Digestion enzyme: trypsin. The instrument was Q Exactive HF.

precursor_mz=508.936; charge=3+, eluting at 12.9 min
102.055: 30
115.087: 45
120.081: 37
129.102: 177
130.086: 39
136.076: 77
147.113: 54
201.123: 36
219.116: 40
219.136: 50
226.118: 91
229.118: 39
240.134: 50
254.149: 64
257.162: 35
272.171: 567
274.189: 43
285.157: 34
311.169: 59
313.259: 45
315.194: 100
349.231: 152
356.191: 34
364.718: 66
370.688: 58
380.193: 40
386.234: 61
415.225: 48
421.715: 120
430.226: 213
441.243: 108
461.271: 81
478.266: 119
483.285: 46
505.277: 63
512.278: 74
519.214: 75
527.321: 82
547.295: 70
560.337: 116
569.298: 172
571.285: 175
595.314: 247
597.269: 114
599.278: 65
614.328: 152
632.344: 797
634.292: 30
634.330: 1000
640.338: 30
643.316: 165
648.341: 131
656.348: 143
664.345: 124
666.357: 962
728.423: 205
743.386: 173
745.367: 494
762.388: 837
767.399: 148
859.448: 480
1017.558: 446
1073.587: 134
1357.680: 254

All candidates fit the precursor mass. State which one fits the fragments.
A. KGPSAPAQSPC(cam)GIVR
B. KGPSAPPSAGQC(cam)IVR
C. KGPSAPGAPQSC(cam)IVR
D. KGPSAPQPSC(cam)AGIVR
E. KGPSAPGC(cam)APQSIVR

C, KGPSAPGAPQSC(cam)IVR.

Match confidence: confident
Labelled peaks: internal PQ = 226.118, y2-NH3 = 257.162, y2 = 274.189, y7-NH3 2+ = 421.715, y7 2+ = 430.226, b5 = 441.243, y4 = 547.295, y11-H2O 2+ = 569.298, b7 = 595.314, y5 = 634.330, b8-H2O = 648.341, b8 = 666.357, y6-NH3 = 745.367, y6 = 762.388, y7 = 859.448